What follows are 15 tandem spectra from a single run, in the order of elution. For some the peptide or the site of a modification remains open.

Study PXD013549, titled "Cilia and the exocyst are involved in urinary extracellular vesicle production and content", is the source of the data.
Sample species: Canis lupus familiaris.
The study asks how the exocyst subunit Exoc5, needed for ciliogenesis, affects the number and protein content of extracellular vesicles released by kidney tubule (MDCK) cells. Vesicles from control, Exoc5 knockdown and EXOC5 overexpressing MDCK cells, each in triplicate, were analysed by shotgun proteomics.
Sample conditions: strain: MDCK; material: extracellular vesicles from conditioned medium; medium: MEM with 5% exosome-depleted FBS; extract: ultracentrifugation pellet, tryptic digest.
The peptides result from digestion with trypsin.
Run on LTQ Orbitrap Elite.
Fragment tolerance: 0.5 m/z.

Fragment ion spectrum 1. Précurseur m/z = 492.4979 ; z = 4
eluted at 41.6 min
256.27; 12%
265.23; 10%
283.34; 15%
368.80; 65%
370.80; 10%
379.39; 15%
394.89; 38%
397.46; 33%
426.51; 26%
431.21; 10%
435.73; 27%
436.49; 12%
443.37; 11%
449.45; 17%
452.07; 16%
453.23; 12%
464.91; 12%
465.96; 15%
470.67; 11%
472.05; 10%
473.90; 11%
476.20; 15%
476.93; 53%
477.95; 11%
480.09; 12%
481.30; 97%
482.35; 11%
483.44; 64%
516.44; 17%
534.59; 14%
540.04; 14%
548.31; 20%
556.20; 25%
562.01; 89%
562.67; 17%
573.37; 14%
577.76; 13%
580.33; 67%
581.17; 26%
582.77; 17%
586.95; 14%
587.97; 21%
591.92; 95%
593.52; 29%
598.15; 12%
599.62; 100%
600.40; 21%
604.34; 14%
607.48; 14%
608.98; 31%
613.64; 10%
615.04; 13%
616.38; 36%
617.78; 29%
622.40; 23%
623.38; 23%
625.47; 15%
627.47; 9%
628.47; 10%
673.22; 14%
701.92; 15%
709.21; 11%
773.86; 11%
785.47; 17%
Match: [+57.0215]-IIHGSGYSDEDRKGFTK (40%); else IIH[+57.0215]GSGYSDEDRKGFTK (30%); else something unlisted (30%)
Matched peaks (top candidate): y5+ at 580.33; y6++ at 368.80; y9++ at 548.31; y10++ at 591.92; y12++ at 701.92; y14++ at 773.86; y15+++ at 562.01; b5++ at 283.34; b6+ at 622.40; b7+ at 785.47; b11++ at 616.38; b6-H2O+ at 604.34; a2+ at 256.27; y5+ isotope at 581.17

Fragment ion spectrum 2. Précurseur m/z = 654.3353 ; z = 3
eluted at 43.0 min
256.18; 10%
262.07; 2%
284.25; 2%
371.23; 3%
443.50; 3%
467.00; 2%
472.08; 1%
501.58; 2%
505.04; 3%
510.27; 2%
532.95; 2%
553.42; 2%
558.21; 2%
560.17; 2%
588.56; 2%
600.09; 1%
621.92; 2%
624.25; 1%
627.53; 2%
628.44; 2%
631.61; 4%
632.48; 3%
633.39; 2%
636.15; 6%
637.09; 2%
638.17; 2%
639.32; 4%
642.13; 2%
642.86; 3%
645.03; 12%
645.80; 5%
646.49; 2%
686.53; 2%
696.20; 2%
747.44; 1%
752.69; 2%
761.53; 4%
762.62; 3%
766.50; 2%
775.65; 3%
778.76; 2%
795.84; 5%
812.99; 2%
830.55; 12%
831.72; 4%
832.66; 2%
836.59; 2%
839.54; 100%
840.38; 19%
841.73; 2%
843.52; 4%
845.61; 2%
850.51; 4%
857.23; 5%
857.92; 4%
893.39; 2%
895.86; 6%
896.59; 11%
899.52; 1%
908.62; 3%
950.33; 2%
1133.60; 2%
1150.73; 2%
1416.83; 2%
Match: [+57.0215]-IISSIEQKEENKGGEDK (85%); else something unlisted (15%)
Calculated mass: 1959.9749 Da; Error: +4.7 ppm; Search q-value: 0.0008
Matched peaks: y2+ at 262.07; y5+ at 505.04; y10+ at 1133.60; y11++ at 631.61; y14++ at 795.84; y15++ at 839.54; y16++ at 895.86; b3+ at 371.23; b15++ at 850.51; y15-H2O++ at 830.55; a2+ at 256.18

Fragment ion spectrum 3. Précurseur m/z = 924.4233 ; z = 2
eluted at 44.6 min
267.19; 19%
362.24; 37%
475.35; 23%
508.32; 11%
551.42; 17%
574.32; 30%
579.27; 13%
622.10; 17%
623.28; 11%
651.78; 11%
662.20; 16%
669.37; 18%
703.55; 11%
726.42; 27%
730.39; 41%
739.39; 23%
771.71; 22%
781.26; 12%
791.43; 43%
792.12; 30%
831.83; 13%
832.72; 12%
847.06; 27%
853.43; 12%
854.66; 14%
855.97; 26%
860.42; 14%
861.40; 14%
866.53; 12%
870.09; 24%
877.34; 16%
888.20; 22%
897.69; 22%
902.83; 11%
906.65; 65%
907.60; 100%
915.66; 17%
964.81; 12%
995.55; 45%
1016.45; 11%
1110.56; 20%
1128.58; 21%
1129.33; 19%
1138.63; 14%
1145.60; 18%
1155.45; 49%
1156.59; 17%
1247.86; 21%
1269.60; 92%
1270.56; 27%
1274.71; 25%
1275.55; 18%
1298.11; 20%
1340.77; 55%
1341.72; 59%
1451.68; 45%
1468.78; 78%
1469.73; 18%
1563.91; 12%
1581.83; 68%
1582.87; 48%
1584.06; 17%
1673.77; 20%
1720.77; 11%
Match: HELQANC[+57.0215]YEEVK[+57.0215]DR (45%); else HELQANC[+57.0215]YEEVKD[+57.0215]R (25%); else something unlisted (30%)
Matched peaks (top candidate): y3+ at 475.35; y4+ at 574.32; y5+ at 703.55; y7+ at 995.55; y8+ at 1155.45; y9+ at 1269.60; y10+ at 1340.77; y11+ at 1468.78; y12+ at 1581.83; y12++ at 791.43; y13++ at 855.97; b2+ at 267.19; b4+ at 508.32; b5+ at 579.27; b7+ at 853.43; b8+ at 1016.45; b9+ at 1145.60; b10+ at 1274.71; b13+ at 1673.77; y8-NH3+ at 1138.63; b3-H2O+ at 362.24; b9-NH3+ at 1128.58; a5+ at 551.42; precursor-H2O++ at 915.66; y8+ isotope at 1156.59; y9+ isotope at 1270.56; b10+ isotope at 1275.55; y11+ isotope at 1469.73; y12+ isotope at 1582.87

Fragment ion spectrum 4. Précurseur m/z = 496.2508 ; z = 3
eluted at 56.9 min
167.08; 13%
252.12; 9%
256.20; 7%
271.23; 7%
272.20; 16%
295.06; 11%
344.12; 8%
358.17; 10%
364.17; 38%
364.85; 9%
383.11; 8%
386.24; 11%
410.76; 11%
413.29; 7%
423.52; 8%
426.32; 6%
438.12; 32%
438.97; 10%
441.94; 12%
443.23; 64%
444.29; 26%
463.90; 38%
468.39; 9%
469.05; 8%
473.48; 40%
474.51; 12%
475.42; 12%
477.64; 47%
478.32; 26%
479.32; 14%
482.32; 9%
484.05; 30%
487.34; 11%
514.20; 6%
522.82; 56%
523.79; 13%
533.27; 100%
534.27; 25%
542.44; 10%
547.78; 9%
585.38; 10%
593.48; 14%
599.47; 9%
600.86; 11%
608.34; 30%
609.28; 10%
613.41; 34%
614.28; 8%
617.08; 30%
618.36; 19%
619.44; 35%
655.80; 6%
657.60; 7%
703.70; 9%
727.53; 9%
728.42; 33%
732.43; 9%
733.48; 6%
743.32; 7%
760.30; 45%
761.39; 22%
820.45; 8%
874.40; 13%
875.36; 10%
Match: RGNDVAFH[+57.0215]FNPR (90%)
Calculated mass: 1485.7225 Da; Error: +5.4 ppm; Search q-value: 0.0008
Matched peaks: y2+ at 272.20; y3+ at 386.24; y4+ at 533.27; y5++ at 364.17; y6+ at 874.40; y7++ at 473.48; y8++ at 522.82; b4+ at 443.23; b6+ at 613.41; b7+ at 760.30; b8++ at 477.64; b10++ at 608.34; b7-NH3+ at 743.32; b10-H2O++ at 599.47; y6++ or b11+++ at 438.12; b9-H2O++ or b5+ at 542.44; b4+ isotope at 444.29; y4+ isotope at 534.27; b6+ isotope at 614.28; b7+ isotope at 761.39

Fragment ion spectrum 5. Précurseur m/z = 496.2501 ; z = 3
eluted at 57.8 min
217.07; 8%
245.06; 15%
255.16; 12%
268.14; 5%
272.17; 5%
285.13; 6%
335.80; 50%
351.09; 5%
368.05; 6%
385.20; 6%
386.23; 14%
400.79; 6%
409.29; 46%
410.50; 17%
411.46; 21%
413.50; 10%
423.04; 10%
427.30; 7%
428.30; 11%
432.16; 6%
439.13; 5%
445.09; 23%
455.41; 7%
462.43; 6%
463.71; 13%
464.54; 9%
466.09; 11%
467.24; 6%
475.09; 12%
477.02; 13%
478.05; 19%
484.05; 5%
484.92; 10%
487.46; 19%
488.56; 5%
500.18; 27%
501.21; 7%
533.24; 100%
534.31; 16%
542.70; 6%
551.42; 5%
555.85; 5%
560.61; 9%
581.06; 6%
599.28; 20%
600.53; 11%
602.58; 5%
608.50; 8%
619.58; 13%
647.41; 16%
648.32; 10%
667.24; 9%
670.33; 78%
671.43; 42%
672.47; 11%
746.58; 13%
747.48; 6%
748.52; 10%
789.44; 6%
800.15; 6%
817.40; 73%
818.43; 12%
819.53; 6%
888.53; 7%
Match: [+57.0215]-RGNDVAFHFNPR (45%); else RGND[+57.0215]VAFHFNPR (20%); else something unlisted (35%)
Matched peaks (top candidate): y2+ at 272.17; y3+ at 386.23; y4+ at 533.24; y7+ at 888.53; b3+ at 385.20; b4+ at 500.18; b5+ at 599.28; b6++ at 335.80; b8++ at 478.05; b9++ at 551.42; y2-NH3+ at 255.16; y6++ or b7++ at 409.29; y5+ or b6+ at 670.33; y6+ or b7+ at 817.40; b4+ isotope at 501.21; y4+ isotope at 534.31

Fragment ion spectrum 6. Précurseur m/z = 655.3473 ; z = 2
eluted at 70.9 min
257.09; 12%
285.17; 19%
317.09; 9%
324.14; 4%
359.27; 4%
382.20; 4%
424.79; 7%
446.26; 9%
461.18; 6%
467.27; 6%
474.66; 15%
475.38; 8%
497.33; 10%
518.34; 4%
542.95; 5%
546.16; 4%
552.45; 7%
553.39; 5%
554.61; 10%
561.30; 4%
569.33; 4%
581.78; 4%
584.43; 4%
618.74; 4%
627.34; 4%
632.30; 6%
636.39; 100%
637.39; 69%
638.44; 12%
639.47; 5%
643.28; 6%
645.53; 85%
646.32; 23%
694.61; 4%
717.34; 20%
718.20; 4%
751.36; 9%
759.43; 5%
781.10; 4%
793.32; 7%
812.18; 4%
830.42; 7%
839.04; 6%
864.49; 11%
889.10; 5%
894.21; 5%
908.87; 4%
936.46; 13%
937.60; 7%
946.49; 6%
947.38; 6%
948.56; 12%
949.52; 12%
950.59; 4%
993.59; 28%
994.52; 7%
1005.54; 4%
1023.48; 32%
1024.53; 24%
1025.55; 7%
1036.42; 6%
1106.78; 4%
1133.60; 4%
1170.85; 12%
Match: M[+57.0215]KEIAEAYLGK (30%); else [+57.0215]-MKEIAEAYLGK (10%); else something unlisted (60%)
Matched peaks (top candidate): y7+ at 751.36; y8+ at 864.49; y10++ at 561.30; b3+ at 446.26; b6+ at 759.43; b7+ at 830.42; b2+ or y3+ at 317.09; y9++ or b8++ at 497.33; y9+ or b8+ at 993.59

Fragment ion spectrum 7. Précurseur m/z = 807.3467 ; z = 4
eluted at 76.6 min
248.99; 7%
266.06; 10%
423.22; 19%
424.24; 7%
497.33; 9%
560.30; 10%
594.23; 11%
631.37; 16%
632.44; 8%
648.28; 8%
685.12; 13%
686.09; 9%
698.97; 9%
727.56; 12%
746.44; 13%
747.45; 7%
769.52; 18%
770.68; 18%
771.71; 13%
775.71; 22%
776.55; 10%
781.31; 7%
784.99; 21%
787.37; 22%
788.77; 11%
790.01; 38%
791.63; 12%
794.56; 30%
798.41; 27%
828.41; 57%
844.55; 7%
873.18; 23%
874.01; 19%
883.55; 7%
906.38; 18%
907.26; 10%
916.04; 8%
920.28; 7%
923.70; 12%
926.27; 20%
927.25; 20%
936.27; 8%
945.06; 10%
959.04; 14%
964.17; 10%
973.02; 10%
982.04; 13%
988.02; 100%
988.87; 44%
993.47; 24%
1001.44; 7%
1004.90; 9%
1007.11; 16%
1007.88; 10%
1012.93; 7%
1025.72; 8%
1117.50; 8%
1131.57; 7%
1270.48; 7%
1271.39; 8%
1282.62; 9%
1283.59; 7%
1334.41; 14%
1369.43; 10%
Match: AH[+57.0215]SVEEC[+57.0215]RC[+57.0215]PIGYAGLSC[+57.0215]ESC[+57.0215]DAHFTR (35%); else [+57.0215]-AHSVEEC[+57.0215]RC[+57.0215]PIGYAGLSC[+57.0215]ESC[+57.0215]DAHFTR (30%); else something unlisted (35%)
Matched peaks (top candidate): y3+ at 423.22; y4+ at 560.30; y5+ at 631.37; y6+ at 746.44; y7+ at 906.38; y8+ at 993.47; y8++ at 497.33; y10+ at 1282.62; y11+ at 1369.43; y13++ at 770.68; y16++ at 916.04; y24+++ at 959.04; y25+++ at 988.02; b2+ at 266.06; b9++ at 594.23; b10+ at 1283.59; b11++ at 698.97; b12++ at 727.56; b14++ at 844.55; b15++ at 873.18; b19++ at 1117.50; b23++ at 1334.41; b17-H2O++ or y17-NH3++ at 964.17; y5+ isotope at 632.44; y6+ isotope at 747.45; y7+ isotope at 907.26

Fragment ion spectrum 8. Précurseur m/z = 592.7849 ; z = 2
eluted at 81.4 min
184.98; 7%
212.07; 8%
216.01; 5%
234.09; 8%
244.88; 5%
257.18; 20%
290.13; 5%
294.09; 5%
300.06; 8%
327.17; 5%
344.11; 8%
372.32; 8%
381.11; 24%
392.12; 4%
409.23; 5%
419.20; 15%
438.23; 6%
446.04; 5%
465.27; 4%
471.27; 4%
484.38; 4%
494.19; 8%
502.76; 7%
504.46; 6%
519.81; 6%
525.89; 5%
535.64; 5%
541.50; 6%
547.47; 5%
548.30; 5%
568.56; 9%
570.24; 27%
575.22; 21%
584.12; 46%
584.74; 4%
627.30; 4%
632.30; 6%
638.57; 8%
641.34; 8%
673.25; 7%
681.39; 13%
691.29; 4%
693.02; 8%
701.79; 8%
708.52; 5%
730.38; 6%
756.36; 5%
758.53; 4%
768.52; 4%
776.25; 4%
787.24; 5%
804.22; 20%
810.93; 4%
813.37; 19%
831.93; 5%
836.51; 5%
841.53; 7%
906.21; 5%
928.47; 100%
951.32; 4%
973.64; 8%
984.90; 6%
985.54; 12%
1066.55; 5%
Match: [+57.0215]-AQDGDFIFSK (60%); else something unlisted (40%)
Matched peaks: y2+ at 234.09; y3+ at 381.11; y4+ at 494.19; y5+ at 641.34; y6+ at 756.36; y7+ at 813.37; y8+ at 928.47; b2+ at 257.18; b3+ at 372.32; b6+ at 691.29; b7+ at 804.22; b8+ at 951.32; y2-H2O+ at 216.01; b6-H2O+ at 673.25; b7-NH3+ at 787.24; a3+ at 344.11; precursor-H2O++ at 584.12

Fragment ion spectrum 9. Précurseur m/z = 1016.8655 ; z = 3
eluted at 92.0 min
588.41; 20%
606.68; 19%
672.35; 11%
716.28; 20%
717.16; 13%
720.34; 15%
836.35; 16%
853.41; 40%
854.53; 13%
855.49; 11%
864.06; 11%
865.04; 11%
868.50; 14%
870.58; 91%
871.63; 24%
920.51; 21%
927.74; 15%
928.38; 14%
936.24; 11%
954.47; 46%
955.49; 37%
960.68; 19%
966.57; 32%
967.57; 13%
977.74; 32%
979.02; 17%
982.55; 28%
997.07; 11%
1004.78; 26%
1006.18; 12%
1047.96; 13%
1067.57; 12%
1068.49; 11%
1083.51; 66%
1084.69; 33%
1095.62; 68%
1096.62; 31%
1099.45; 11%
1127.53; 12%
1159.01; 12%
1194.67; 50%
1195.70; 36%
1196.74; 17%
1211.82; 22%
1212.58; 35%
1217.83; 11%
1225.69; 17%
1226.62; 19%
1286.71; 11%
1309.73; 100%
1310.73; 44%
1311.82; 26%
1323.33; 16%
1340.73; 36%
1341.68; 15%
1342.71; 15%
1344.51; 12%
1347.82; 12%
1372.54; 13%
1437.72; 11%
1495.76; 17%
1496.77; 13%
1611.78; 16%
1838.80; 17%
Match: AGLLAGDRLVEVN[+0.9840]GENVEKETHQQVVSR (95%)
Calculated mass: 3047.5636 Da; Error: +3.6 ppm
Matched peaks: y5+ at 588.41; y6+ at 716.28; y7+ at 853.41; y8+ at 954.47; y9+ at 1083.51; y11+ at 1340.73; y12++ at 720.34; y15++ at 870.58; y16++ at 928.38; y17++ at 977.74; y21++ at 1226.62; y24++ at 1347.82; b10+ at 966.57; b11+ at 1095.62; b12+ at 1194.67; b13+ at 1309.73; b15+ at 1495.76; b20++ at 1047.96; b24+++ at 864.06; b27++ at 1437.72; a11+ at 1067.57; y7+ isotope at 854.53; b10+ isotope at 967.57; y9+ isotope at 1084.69; b11+ isotope at 1096.62; b12+ isotope at 1195.70; b13+ isotope at 1310.73; y11+ isotope at 1341.68; b15+ isotope at 1496.77

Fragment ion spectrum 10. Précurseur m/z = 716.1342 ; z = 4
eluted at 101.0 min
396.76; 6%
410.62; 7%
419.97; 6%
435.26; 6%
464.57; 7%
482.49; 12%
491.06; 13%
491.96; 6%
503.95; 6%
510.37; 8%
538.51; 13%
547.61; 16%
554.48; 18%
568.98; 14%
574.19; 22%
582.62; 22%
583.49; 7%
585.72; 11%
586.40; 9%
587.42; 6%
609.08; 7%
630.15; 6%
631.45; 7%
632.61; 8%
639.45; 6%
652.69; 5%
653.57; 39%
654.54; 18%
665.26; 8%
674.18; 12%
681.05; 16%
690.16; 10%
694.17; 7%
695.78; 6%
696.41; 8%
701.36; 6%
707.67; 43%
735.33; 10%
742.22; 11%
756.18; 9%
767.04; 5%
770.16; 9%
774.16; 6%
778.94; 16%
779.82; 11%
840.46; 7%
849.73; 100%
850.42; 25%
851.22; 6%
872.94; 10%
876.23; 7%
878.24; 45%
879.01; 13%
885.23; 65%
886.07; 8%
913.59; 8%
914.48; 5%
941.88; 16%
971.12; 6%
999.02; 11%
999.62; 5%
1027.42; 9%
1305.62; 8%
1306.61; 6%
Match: unassigned

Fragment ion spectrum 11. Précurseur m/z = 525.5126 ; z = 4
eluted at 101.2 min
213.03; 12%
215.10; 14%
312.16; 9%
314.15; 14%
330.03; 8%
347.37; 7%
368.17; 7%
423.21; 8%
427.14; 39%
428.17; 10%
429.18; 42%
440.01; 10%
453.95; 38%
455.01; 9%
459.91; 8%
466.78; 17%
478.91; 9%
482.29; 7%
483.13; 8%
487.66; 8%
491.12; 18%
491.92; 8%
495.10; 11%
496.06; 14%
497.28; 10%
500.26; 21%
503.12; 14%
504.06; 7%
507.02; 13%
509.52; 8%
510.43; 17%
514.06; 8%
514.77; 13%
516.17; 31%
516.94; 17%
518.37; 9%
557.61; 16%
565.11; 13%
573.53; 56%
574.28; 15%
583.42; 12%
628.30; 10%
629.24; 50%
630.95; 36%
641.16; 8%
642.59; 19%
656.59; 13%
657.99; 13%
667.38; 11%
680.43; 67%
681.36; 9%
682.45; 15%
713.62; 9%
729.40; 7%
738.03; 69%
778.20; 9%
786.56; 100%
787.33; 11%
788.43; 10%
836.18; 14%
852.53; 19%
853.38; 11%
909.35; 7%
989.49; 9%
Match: unassigned

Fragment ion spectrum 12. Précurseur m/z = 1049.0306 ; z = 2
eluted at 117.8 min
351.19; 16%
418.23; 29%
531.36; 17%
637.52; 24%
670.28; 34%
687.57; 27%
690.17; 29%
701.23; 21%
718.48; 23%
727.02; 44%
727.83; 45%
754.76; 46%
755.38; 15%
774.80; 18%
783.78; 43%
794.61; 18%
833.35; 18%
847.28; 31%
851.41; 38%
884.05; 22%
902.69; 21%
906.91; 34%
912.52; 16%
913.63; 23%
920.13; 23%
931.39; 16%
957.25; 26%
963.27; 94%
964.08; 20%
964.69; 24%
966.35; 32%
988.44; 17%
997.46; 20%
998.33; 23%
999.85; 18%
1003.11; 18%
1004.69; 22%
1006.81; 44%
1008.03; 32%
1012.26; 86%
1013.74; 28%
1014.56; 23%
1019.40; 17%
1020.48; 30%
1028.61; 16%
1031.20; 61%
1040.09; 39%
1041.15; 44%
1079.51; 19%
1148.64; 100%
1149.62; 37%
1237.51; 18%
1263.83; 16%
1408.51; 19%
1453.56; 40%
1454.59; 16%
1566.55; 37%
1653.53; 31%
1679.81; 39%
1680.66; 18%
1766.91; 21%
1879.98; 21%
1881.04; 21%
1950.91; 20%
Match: [+57.0215]-DITSDTSGDYRNALLSLAK (65%); else D[+57.0215]ITSDTSGDYRNALLSLAK (20%); else something unlisted (15%)
Matched peaks (top candidate): y4+ at 418.23; y5+ at 531.36; y10+ at 1148.64; y11+ at 1263.83; y14++ at 754.76; y17++ at 906.91; y18++ at 963.27; b6+ at 690.17; b13+ at 1453.56; b14+ at 1566.55; b14++ at 783.78; b15+ at 1679.81; b16+ at 1766.91; b16++ at 884.05; b17+ at 1879.98; b18+ at 1950.91; b9-H2O+ or b17-H2O++ at 931.39; precursor-H2O++ at 1040.09; y10+ isotope at 1149.62; b13+ isotope at 1454.59; b15+ isotope at 1680.66; b17+ isotope at 1881.04

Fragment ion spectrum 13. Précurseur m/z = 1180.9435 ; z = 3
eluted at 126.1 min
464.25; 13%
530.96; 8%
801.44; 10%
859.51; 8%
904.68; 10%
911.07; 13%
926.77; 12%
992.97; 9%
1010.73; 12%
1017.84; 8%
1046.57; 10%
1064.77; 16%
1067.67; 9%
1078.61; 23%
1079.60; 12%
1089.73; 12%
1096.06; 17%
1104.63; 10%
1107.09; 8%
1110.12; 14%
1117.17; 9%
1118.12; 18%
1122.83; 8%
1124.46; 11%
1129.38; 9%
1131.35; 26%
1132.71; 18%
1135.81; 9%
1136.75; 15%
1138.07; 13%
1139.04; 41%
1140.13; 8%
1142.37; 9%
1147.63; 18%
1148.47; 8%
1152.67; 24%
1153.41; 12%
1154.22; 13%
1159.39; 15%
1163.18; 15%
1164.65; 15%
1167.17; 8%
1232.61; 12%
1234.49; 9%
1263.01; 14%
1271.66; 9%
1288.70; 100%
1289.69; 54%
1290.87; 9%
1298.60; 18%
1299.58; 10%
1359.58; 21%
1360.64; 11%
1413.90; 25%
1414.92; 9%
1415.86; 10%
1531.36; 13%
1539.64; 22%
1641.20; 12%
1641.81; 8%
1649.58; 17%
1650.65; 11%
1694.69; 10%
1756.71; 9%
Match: VLQAQTAFSANPANPAILSEASAPISQD[+57.0215]GNLYPK (20%); else VLQAQTAFSANPANPAILSEASAPISQDGNLYPK[+57.0215] (15%); else something unlisted (65%)
Matched peaks (top candidate): y9+ at 1078.61; y11+ at 1288.70; y12+ at 1359.58; y20++ at 1064.77; y24++ at 1263.01; y25++ at 1298.60; b8+ at 859.51; b14+ at 1413.90; b18++ at 904.68; b25++ at 1232.61; b32++ at 1649.58; b23-H2O++ at 1118.12; y11-NH3+ or a13+ at 1271.66; y9+ isotope at 1079.60; y11+ isotope at 1289.69; y12+ isotope at 1360.64; b14+ isotope at 1414.92

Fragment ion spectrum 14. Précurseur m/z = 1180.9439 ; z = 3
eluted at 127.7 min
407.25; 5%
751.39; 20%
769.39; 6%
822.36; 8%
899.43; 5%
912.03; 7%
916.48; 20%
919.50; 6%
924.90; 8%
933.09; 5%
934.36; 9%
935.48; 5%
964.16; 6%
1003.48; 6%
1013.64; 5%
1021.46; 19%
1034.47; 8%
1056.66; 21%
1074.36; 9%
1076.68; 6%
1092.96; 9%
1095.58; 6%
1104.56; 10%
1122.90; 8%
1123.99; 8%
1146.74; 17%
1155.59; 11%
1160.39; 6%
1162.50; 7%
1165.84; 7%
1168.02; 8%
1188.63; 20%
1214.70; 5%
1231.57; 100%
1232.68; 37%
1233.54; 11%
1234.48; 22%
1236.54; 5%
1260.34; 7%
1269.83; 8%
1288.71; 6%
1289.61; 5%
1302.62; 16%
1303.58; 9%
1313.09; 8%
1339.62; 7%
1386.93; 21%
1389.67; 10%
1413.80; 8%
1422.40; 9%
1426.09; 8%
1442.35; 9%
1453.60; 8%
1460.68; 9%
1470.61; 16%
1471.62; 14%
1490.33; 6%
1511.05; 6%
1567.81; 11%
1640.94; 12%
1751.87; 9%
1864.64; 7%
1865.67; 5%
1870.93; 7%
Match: [+57.0215]-VLQAQTAFSANPANPAILSEASAPISQDGNLYPK (55%); else something unlisted (45%)
Matched peaks: y3+ at 407.25; y8+ at 934.36; y9+ at 1021.46; y11+ at 1231.57; y12+ at 1302.62; y13+ at 1389.67; y14+ at 1460.68; y21++ at 1092.96; y24++ at 1234.48; y25++ at 1269.83; y26++ at 1313.09; y27++ at 1386.93; y28++ at 1422.40; b7+ at 769.39; b8+ at 916.48; b11+ at 1188.63; b14+ at 1470.61; b17+ at 1751.87; b18++ at 933.09; b21++ at 1076.68; b23++ at 1155.59; y23-H2O++ at 1168.02; b7-H2O+ at 751.39; b8-NH3+ at 899.43; b13-NH3+ at 1339.62; b14-NH3+ at 1453.60; b23-H2O++ at 1146.74; b15+ or b31++ at 1567.81; y8+ isotope at 935.48; y11+ isotope at 1232.68; y12+ isotope at 1303.58; b14+ isotope at 1471.62

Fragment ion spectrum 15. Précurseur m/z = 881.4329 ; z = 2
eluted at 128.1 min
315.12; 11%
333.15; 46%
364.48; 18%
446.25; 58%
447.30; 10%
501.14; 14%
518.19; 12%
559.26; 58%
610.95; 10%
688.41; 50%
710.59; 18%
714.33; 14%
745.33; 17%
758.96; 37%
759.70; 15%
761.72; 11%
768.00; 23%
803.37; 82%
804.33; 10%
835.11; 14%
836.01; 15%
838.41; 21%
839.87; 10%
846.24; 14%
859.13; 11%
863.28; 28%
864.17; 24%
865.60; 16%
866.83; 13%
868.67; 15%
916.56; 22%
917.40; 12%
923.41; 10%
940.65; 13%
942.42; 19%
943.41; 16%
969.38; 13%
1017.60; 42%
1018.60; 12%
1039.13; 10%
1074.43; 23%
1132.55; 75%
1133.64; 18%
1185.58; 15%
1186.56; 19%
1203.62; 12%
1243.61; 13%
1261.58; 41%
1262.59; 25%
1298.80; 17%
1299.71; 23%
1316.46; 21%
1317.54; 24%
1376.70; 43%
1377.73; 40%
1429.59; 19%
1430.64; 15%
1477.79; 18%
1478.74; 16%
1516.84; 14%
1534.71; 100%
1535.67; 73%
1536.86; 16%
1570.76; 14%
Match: [+57.0215]-GLGTDEDTLDEILASR (65%); else something unlisted (35%)
Matched peaks: y3+ at 333.15; y4+ at 446.25; y5+ at 559.26; y6+ at 688.41; y7+ at 803.37; y8+ at 916.56; y9+ at 1017.60; y10+ at 1132.55; y11+ at 1261.58; y12+ at 1376.70; y13+ at 1477.79; y14+ at 1534.71; y14++ at 768.00; b5+ at 501.14; b7+ at 745.33; b8+ at 846.24; b10+ at 1074.43; b11+ at 1203.62; b12+ at 1316.46; b13+ at 1429.59; y3-H2O+ at 315.12; y11-H2O+ at 1243.61; y14-H2O++ at 758.96; y4+ isotope at 447.30; y7+ isotope at 804.33; y8+ isotope at 917.40; y9+ isotope at 1018.60; y10+ isotope at 1133.64; y11+ isotope at 1262.59; y12+ isotope at 1377.73; b13+ isotope at 1430.64; y13+ isotope at 1478.74; y14+ isotope at 1535.67